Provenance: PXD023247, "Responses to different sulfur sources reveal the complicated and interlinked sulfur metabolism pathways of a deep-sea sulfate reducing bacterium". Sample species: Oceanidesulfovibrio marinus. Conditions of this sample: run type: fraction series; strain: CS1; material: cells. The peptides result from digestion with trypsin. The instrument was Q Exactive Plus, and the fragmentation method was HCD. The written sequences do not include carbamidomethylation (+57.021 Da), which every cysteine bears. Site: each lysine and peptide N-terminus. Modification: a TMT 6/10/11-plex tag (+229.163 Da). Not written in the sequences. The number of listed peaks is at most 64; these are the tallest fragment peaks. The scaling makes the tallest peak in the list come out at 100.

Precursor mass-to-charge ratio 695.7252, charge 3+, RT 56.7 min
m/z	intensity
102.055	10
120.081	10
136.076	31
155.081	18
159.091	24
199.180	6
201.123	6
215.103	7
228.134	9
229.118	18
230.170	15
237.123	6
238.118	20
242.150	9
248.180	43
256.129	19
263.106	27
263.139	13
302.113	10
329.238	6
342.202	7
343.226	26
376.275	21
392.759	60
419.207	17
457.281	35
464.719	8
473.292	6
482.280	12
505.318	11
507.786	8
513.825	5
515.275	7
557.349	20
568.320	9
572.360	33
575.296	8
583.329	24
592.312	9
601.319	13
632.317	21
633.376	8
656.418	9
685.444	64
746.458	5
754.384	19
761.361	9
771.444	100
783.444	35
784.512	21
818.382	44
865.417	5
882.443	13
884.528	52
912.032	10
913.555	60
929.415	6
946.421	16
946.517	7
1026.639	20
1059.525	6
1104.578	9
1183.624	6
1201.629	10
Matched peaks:
* 263.106 = y2+
* 419.207 = y3+
* 575.296 = y5+
* 632.317 = y6+
* 761.361 = y7+
* 818.382 = y8+
* 1059.525 = y10+
* 473.292 = b3+
* 572.360 = b4+
* 685.444 = b5+
* 784.512 = b6+
* 913.555 = b7+
* 1026.639 = b8+
* 912.032 = b16++
* 568.320 = y6-CH4SO+
* 754.384 = y8-CH4SO+
* 882.443 = y9-CH4SO+
* 929.415 = y9-NH3+
* 464.719 = y9-H2O++
* 242.150 = internal-AAV
* 342.202 = internal-LVE
* 102.055 = imm. E
* 230.170 = cleaved tag
Top hit: TAAVLVELIQGEGGVRPM[+15.9949] (98%)
PTMs: oxidation on M18; Calculated mass: 2084.1503 Da; Share of listed intensity explained: 37%; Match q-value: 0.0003; Protein: Acetylornithine aminotransferase (argD, A0A6P1ZEB4); Residues: 186-203; Taxon: Oceanidesulfovibrio marinus; Precursor neutral mass: 2084.154 Da; Cleavage: one end was not made by the enzyme; Residues the ladder does not order: T1-A3, I9-Q10, G14-V15, P17-M18